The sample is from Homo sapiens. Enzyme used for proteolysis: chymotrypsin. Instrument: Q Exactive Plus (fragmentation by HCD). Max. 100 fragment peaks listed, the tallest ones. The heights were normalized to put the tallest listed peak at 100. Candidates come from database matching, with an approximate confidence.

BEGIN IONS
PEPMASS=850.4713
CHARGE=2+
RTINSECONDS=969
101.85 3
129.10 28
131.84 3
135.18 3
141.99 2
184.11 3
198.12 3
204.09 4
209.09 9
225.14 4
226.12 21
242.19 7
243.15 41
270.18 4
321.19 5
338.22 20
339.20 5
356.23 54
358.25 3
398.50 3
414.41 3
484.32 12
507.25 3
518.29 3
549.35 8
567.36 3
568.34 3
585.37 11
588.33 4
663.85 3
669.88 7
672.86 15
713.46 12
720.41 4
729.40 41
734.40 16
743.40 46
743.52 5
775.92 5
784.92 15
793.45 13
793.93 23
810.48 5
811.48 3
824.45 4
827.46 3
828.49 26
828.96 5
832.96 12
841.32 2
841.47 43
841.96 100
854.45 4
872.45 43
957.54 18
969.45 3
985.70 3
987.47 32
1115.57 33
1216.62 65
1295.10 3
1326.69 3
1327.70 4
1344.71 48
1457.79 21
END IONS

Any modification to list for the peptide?
None.

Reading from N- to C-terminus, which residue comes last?
Leucine or isoleucine [L/I].

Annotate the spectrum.
518.29 is y4; 743.40 is y6 +PQ; 872.45 is y7 +E; 987.47 is y8 +D; 1115.57 is y9 +K; 1216.62 is y10 +T; 1344.71 is y11 +K; 672.86 is y11^2; 1457.79 is y12 +L; 729.40 is y12^2; 793.45 is y13^2 +K; 243.15 is b2 +NK; 356.23 is b3 +L; 484.32 is b4 +K; 585.37 is b5 +T; 713.46 is b6 +K; 828.49 is b7 +D; 957.54 is b8 +E; 669.88 is b11^2 +PQR; 734.40 is b12^2 +E; 784.92 is b13^2 +T; 854.45 is y7-H2O; 969.45 is y8-H2O; 1326.69 is y11-H2O; 1327.70 is y11-NH3; 663.85 is y11-H2O^2; 225.14 is b2-H2O; 226.12 is b2-NH3; 338.22 is b3-H2O; 339.20 is b3-NH3; 567.36 is b5-H2O; 568.34 is b5-NH3; 810.48 is b7-H2O; 811.48 is b7-NH3; 775.92 is b13-H2O^2; 841.47 is precursor-H2O^2; 841.96 is precursor-NH3^2; 242.19 is int(KL); 358.25 is int(KTK)

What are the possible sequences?
NKLKTKDEPQRETL
Reliability: 0.99

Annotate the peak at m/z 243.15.
m/z 243.15, ion b2, the first 2 residues (NK), charge 1+.